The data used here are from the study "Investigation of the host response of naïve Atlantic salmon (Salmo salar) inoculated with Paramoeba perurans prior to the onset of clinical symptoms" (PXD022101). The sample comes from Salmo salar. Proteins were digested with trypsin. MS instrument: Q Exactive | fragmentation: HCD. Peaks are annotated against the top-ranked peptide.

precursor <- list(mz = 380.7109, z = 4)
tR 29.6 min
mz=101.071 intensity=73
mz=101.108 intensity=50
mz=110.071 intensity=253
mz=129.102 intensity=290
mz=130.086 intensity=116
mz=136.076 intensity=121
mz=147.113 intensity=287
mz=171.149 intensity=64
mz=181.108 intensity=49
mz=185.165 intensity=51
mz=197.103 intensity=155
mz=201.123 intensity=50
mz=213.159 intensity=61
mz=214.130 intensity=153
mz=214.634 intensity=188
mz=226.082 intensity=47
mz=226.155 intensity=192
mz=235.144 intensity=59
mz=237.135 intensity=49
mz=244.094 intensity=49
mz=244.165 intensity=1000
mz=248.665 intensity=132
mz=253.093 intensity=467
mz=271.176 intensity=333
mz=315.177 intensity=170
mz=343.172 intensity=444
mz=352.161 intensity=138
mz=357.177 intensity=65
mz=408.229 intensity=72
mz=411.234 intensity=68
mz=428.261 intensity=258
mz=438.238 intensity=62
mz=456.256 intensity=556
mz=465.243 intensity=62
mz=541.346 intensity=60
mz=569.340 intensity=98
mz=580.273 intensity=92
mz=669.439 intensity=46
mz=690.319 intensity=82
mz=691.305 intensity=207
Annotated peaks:
101.07 immonium Q
101.11 immonium K
110.07 immonium H
129.10 y1-H2O
130.09 y1-NH3
147.11 y1
185.17 internal LV-CO
197.10 b2-NH3
213.16 internal LV
214.13 b2
226.16 y2-H2O
237.14 internal VH
244.09 internal QD
244.17 y2
253.09 internal HD
315.18 a3
343.17 b3
352.16 internal VHD
357.18 internal LQD
428.26 a4
456.26 b4
465.24 internal DLVH
541.35 a5
569.34 b5
Putative peptide: GRELLQDLVHDPK [99%]
Modifications: none
Formula: C66H110N20O21
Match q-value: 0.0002
From protein: Protein LEG1 homolog (LOC106571352, A0A1S3M9N9)
Position in protein: 329-341
Species: Salmo salar
Neutral mass: 1518.814 Da